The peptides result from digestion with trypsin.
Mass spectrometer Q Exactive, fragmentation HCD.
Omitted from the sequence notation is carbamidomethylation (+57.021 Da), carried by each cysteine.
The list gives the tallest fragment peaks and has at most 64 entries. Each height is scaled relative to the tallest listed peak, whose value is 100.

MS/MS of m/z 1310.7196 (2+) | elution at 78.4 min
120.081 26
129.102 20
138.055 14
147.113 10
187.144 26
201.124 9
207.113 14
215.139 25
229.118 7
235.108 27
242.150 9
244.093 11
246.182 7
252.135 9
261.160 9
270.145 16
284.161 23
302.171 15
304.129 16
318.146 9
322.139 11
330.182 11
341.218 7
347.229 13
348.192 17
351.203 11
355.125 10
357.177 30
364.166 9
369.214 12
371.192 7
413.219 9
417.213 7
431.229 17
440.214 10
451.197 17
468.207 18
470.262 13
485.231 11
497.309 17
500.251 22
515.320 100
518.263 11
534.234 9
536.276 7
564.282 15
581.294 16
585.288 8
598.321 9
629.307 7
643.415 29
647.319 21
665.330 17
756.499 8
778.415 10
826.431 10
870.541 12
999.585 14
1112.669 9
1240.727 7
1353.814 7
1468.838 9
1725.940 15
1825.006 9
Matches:
* TLSFSFLVEQDIQIENLKPATVK	confident
Molecular formula: C120H194N28O37
Calculated mass: 2619.4160 Da
Explained intensity: 74%
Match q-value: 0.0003
Neutral mass: 2619.425 Da
Stretches of unproven order: T1-L2, F4-S5, F6-L7, E9-Q10, P19-A20
Matched peaks: 120.081: F immonium, 129.102: y1-H2O, 147.113: y1, 187.144: a2, 201.124: int(LS), 207.113: int(SF-CO), 215.139: b2, 229.118: int(VE), 235.108: int(SF), 242.150: int(IQ), 244.093: int(QD), 246.182: y2, 252.135: int(PAT-H2O), 261.160: int(FL), 270.145: int(PAT), 284.161: b3-H2O, 302.171: b3, 304.129: int(SFS-H2O), 322.139: int(SFS), 330.182: int(LSF-H2O), 347.229: y3, 348.192: int(LSF), 357.177: int(VEQ), 369.214: int(PATV), 371.192: int(QIE), 431.229: b4-H2O, 470.262: int(LVEQ), 497.309: y5-H2O, 515.320: y5, 518.263: b5-H2O, 536.276: b5, 643.415: y6, 665.330: b6-H2O, 756.499: y7, 778.415: b7-H2O, 870.541: y8, 999.585: y9, 1112.669: y10, 1240.727: y11, 1353.814: y12, 1468.838: y13, 1725.940: y15, 1825.006: y16